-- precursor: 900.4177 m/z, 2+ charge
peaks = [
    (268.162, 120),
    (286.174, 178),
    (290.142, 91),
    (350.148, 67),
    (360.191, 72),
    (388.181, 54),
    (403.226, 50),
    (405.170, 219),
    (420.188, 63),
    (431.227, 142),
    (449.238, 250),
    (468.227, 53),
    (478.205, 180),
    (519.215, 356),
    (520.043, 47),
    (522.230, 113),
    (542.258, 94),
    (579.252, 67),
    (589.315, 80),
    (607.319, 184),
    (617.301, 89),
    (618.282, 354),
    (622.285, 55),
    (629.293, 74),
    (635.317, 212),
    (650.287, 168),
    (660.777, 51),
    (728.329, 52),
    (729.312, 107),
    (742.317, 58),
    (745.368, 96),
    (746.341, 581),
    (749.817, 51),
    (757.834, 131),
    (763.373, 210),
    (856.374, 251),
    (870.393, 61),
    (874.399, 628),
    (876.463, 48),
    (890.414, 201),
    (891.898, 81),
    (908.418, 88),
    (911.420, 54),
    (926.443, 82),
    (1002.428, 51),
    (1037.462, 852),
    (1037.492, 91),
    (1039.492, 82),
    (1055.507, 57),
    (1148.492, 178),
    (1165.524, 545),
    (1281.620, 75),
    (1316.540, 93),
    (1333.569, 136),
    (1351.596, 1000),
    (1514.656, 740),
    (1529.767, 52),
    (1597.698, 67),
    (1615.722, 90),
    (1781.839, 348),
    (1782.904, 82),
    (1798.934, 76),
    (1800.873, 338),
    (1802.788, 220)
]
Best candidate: ALTYWQYQQVNDDR, secure, 99%
Molecular formula: C80H114N22O26
Share of listed intensity explained: 71%
Bond coverage: 11 of 13
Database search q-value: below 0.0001
Order not shown by the fragments: A1-L2, D13-R14
Peak labels: 268.162 -> b3-H2O, 286.174 -> b3, 290.142 -> y2, 350.148 -> internal YW, 405.170 -> y3, 420.188 -> internal QYQ, 431.227 -> b4-H2O, 449.238 -> b4, 478.205 -> internal YWQ, 519.215 -> y4, 579.252 -> internal TYWQ, 607.319 -> a5, 617.301 -> b5-H2O, 618.282 -> y5, 635.317 -> b5, 728.329 -> y6-H2O, 729.312 -> y6-NH3, 745.368 -> b6-H2O, 746.341 -> y6, 757.834 -> y11++, 763.373 -> b6, 874.399 -> y7, 891.898 -> precursor-NH3++, 908.418 -> b7-H2O, 926.443 -> b7, 1037.462 -> y8, 1148.492 -> y9-NH3, 1165.524 -> y9, 1281.620 -> b10, 1351.596 -> y10, 1514.656 -> y11, 1597.698 -> y12-H2O, 1615.722 -> y12

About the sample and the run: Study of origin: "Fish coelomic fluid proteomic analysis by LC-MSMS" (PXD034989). Digestion: trypsin. Acquisition instrument: timsTOF Pro.